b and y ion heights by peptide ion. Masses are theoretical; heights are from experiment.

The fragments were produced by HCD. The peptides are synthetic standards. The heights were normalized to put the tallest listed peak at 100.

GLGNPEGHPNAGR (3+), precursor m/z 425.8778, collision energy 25
171.113 (15) = b2
228.134 (4) = b3
257.640 (5) = y5^2
326.170 (1) = y6^2
342.177 (3) = b4
354.680 (6) = y7^2
419.202 (6) = y8^2
467.728 (100) = y9^2
514.273 (20) = y5
524.750 (8) = y10^2
553.260 (58) = y11^2
651.332 (3) = y6
708.354 (7) = y7
837.396 (2) = y8
934.449 (3) = y9

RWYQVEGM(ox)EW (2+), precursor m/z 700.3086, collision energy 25
205.097 (48) = y1
334.140 (22) = y2
343.188 (11) = b2
431.714 (3) = b6^2
460.225 (13) = b7^2
481.175 (9) = y3
506.251 (23) = b3
533.742 (13) = b8^2
538.197 (14) = y4
598.264 (13) = b9^2
634.310 (43) = b4
667.239 (14) = y5
733.378 (87) = b5
766.308 (11) = y6
862.421 (92) = b6
894.366 (5) = y7
919.442 (37) = b7
1057.430 (2) = y8
1066.477 (76) = b8
1195.520 (100) = b9

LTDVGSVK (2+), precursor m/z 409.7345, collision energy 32
147.113 (26) = y1
215.139 (26) = b2
246.181 (26) = y2
330.166 (6) = b3
333.213 (16) = y3
353.193 (2) = y7^2
390.235 (49) = y4
489.303 (69) = y5
604.330 (100) = y6
705.378 (95) = y7

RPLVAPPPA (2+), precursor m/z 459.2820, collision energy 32
187.108 (7) = y2
233.660 (1) = b4^2
254.161 (1) = b2
269.179 (9) = b5^2
284.160 (19) = y3
317.705 (20) = b6^2
366.232 (1) = b7^2
367.245 (2) = b3
381.213 (12) = y4
414.758 (1) = b8^2
452.250 (1) = y5
466.314 (8) = b4
537.351 (100) = b5
634.404 (9) = b6
731.456 (1) = b7

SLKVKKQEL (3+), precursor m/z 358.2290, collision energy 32
132.102 (99) = y1
201.123 (38) = b2
323.200 (10) = y5^2
329.218 (15) = b3
342.742 (8) = b6^2
372.734 (20) = y6^2
389.203 (17) = y3
406.771 (14) = b7^2
436.782 (100) = y7^2
471.293 (20) = b8^2
493.324 (24) = y8^2
517.298 (55) = y4
645.393 (84) = y5
744.461 (66) = y6
872.556 (15) = y7

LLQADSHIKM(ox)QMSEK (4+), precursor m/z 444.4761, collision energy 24
147.113 (17) = y1
227.175 (53) = b2
276.155 (2) = y2
355.234 (5) = b3
363.187 (4) = y3
383.191 (3) = y9^3
383.198 (3) = b7^2
385.206 (1) = b10^3
412.202 (31) = y10^3
426.271 (2) = b4
449.212 (10) = y7^2
450.544 (7) = y11^3
474.223 (46) = y12^3
494.228 (2) = y4
505.754 (15) = y8^2
516.910 (66) = y13^3
543.597 (8) = b14^3
554.604 (57) = y14^3
574.284 (7) = y9^2
617.800 (19) = y10^2
675.313 (27) = y11^2
710.832 (100) = y12^2
769.322 (7) = y6
774.861 (19) = y13^2
897.417 (4) = y7

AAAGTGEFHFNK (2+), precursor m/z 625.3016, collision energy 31
143.081 (100) = b2
147.113 (83) = y1
214.119 (25) = b3
261.156 (47) = y2
408.224 (35) = y3
439.711 (17) = y7^2
490.235 (26) = y8^2
518.746 (34) = y9^2
554.265 (77) = y10^2
589.783 (35) = y11^2
692.352 (22) = y5
842.379 (17) = b9
878.416 (74) = y7
979.463 (38) = y8
1036.485 (61) = y9
1107.522 (31) = y10

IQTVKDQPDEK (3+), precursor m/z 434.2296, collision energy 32
147.113 (40) = y1
242.150 (38) = b2
244.621 (4) = y4^2
276.155 (84) = y2
343.198 (8) = b3
391.182 (15) = y3
430.211 (63) = y7^2
479.746 (18) = y8^2
488.235 (100) = y4
530.269 (54) = y9^2
577.788 (6) = b10^2
594.299 (16) = y10^2
616.294 (20) = y5
731.321 (70) = y6
859.416 (89) = y7
958.484 (17) = y8
1059.532 (5) = y9

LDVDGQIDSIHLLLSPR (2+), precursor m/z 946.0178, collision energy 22
175.119 (4) = y1
229.118 (6) = b2
272.172 (36) = y2
328.187 (3) = b3
359.204 (100) = y3
443.214 (10) = b4
472.288 (34) = y4
500.235 (4) = b5
585.372 (51) = y5
628.294 (37) = b6
632.375 (4) = y11^2
696.404 (3) = y12^2
698.456 (29) = y6
724.915 (100) = y13^2
741.378 (27) = b7
782.428 (30) = y14^2
831.962 (85) = y15^2
835.515 (59) = y7
856.405 (24) = b8
889.476 (8) = y16^2
943.437 (7) = b9
948.599 (10) = y8
1035.631 (32) = y9
1056.521 (12) = b10
1150.658 (52) = y10
1193.580 (19) = b11
1263.742 (33) = y11
1306.664 (31) = b12
1419.748 (20) = b13
1448.822 (6) = y13
1532.832 (43) = b14
1563.849 (7) = y14
1619.864 (13) = b15

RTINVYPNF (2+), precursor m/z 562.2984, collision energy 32
166.086 (16) = y1
243.145 (1) = b4^2
258.156 (1) = b2
280.129 (14) = y2
292.679 (2) = b5^2
371.240 (1) = b3
374.211 (1) = b6^2
377.182 (45) = y3
485.283 (18) = b4
540.245 (5) = y4
584.352 (64) = b5
747.415 (100) = b6
844.468 (1) = b7
958.510 (11) = b8

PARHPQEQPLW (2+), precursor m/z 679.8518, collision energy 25
205.097 (3) = y1
318.181 (3) = y2
325.198 (6) = b3
415.234 (47) = y3
462.257 (19) = b4
472.738 (29) = b8^2
521.265 (32) = b9^2
577.807 (100) = b10^2
687.369 (3) = b6
816.411 (13) = b7
897.446 (16) = y7
944.470 (68) = b8

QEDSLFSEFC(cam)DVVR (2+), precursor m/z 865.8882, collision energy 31
175.119 (16) = y1
258.108 (12) = b2
274.187 (7) = y2
373.135 (7) = b3
373.256 (19) = y3
460.167 (8) = b4
488.283 (6) = y4
573.251 (4) = b5
579.766 (1) = y9^2
648.313 (13) = y5
720.320 (2) = b6
795.382 (35) = y6
924.424 (24) = y7
1011.456 (100) = y8
1158.525 (99) = y9
1271.609 (17) = y10
1358.641 (17) = y11
1473.668 (22) = y12
1602.710 (2) = y13

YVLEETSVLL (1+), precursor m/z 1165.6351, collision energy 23
263.139 (2) = b2
376.223 (3) = b3
505.266 (9) = b4
634.308 (22) = b5
735.356 (31) = b6
822.388 (40) = b7
921.456 (100) = b8
1034.540 (77) = b9